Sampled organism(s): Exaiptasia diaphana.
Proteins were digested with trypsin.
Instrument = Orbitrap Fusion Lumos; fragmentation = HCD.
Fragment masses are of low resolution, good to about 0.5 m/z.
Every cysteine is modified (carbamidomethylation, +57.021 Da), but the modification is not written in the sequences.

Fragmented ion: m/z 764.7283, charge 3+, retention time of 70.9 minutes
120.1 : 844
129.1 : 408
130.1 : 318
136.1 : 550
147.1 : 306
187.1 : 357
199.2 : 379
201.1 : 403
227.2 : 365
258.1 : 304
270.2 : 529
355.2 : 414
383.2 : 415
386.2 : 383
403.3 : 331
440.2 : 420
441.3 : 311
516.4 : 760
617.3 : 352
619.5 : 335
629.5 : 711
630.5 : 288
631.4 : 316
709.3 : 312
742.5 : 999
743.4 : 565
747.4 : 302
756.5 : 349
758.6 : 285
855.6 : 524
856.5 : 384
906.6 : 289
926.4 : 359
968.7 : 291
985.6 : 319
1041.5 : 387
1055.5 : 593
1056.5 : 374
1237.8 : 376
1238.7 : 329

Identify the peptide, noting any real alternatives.
* GEGDQEPNVEPGDIILILQQK (confidence 99%)

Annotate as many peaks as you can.
y1 = 147.1, b2 = 187.1, y3 = 403.3, y4 = 516.4, y11^2 = 619.5, y5 = 629.5, y5+i = 630.5, y6 = 742.5, y6+i = 743.4, p-H2O^3 = 758.6, y7 = 855.6, b9 = 926.4, y8 = 968.7, b10 = 1055.5, b10+i = 1056.5, y11 = 1237.8, y11+i = 1238.7

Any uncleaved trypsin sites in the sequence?
The peptide contains none.